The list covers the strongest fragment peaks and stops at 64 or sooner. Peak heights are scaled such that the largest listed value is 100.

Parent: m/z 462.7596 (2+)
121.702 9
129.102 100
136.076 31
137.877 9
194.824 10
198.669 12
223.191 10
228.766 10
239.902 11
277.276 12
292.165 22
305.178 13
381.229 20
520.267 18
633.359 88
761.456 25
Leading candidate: YKLSQASK
Confidence in the match: 0.99
Mods: none; Error: -3.2 ppm; Bonds covered: 4 of 7; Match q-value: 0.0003; From protein: 4Fe-4S dicluster domain-containing protein (CPZ25_006590, A0A4P9C6H4); Protein positions: 860-867; Protein's organism: Eubacterium maltosivorans; Neutral mass: 923.505 Da; Order not fixed by the main ion series: S4-Q5, A6-K8
Identified fragments: 129.102 y1-H2O, 136.076 imm Y, 292.165 b2, 305.178 y3, 381.229 y7++, 520.267 y5, 633.359 y6, 761.456 y7

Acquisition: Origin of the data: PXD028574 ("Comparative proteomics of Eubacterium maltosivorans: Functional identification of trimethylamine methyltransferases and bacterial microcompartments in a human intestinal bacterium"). In terms of species, the sample is from Eubacterium maltosivorans. Experimental condition: material: cells; medium: basal medium with 2.5 g/L peptone and 2.5 g/L yeast extract; treatment: carnitine; dose: 20 mM; time: late exponential phase. Digestion of the proteins employed trypsin. Instrument = Orbitrap Exploris 480; fragmentation = HCD.